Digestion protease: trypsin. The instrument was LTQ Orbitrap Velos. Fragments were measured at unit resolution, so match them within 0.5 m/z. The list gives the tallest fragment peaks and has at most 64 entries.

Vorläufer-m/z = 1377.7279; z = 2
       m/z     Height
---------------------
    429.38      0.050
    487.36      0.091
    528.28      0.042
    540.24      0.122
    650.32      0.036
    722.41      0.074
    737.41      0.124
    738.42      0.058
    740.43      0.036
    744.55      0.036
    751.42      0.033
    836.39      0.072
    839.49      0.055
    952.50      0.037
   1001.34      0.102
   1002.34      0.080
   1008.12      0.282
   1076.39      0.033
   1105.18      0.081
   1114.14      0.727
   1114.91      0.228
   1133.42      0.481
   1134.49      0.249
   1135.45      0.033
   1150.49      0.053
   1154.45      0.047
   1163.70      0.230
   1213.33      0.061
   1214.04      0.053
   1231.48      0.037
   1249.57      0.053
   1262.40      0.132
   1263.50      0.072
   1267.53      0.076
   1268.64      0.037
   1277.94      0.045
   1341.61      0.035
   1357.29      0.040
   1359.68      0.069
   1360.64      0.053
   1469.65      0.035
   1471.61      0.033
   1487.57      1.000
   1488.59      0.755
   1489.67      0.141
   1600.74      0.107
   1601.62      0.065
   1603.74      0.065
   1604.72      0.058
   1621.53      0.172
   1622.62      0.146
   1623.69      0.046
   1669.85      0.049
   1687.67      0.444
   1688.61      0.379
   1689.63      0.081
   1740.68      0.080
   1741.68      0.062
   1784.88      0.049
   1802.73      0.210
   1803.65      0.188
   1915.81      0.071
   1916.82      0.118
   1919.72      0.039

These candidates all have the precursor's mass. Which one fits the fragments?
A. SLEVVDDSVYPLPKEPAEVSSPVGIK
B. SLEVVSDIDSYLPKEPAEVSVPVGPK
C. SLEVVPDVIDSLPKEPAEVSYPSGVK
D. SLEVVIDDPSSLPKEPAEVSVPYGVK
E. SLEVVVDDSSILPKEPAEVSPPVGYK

Candidate C, SLEVVPDVIDSLPKEPAEVSYPSGVK. Matched ions (b and y): 7 for A, 6 for B, 25 for C, 7 for D and 6 for E.

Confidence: 99%
Peaks accounted for: y5 at 487.36; b5 at 528.28; y6 at 650.32; y7 at 737.41; y7 isotope at 738.42; b7 at 740.43; y8 at 836.39; b8 at 839.49; b9 at 952.50; y19^2+ at 1008.12; y21-H2O^2+ at 1105.18; y21^2+ at 1114.14; y11 at 1133.42; y11 isotope at 1134.49; b11 at 1154.45; y22^2+ at 1163.70; b12-H2O at 1249.57; y12 at 1262.40; y12 isotope at 1263.50; b12 at 1267.53; b12 isotope at 1268.64; y14-H2O at 1469.65; y14 at 1487.57; y14 isotope at 1488.59; y15 at 1600.74; y15 isotope at 1601.62; b15-H2O at 1603.74; b15 at 1621.53; b15 isotope at 1622.62; y16-H2O at 1669.85; y16 at 1687.67; y16 isotope at 1688.61; y17-H2O at 1784.88; y17 at 1802.73; y17 isotope at 1803.65; y18 at 1915.81